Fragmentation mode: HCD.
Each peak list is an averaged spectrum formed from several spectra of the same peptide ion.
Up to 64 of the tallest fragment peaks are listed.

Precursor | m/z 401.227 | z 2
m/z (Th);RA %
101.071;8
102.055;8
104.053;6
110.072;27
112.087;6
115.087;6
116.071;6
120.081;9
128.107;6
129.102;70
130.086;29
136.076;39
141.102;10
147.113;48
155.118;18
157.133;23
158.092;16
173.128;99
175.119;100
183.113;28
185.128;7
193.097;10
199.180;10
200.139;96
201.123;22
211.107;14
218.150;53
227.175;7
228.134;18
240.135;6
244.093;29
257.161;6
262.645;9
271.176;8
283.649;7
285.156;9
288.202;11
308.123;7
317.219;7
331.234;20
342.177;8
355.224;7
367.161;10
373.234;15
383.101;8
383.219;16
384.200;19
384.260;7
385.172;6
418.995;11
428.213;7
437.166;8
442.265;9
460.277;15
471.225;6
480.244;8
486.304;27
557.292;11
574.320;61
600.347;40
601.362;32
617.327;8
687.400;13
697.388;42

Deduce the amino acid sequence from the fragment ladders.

From precursor m/z 401.227 and charge 2+, the neutral mass comes to 800.439 Da.

We read the y series from the C-terminus, starting from water plus a proton (19.018):
y1 147.113: +128.095 = K
y2 218.150: +71.037 = A
y3 331.234: +113.084 = L/I
y4 460.277: +129.043 = E
y5 574.320: +114.043 = N
y6 687.400: +113.080 = L/I
Difference between MH+ and the last y ion: 114.05 = N

b series (read from the N-terminus; start 1.007, a proton):
b2 228.134: +227.127 = a gap (could be A + R, or L/I + N, or Q + V, in either order)
b3 342.177: +114.043 = N

The sequence assigned to this spectrum is NLNELAK, and its computed mass is 800.439 Da. Caveat: nothing in these steps tells L from I.

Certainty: very high, 99%
Peak annotations: 102.055 [E immonium], 129.102 [y1-H2O], 130.086 [y1-NH3], 147.113 [y1], 200.139 [a2], 201.123 [y2-NH3], 211.107 [b2-NH3], 218.150 [y2], 228.134 [b2], 331.234 [y3], 342.177 [b3], 428.213 [internal-NELA], 442.265 [y4-H2O], 460.277 [y4], 557.292 [y5-NH3], 574.320 [y5], 687.400 [y6]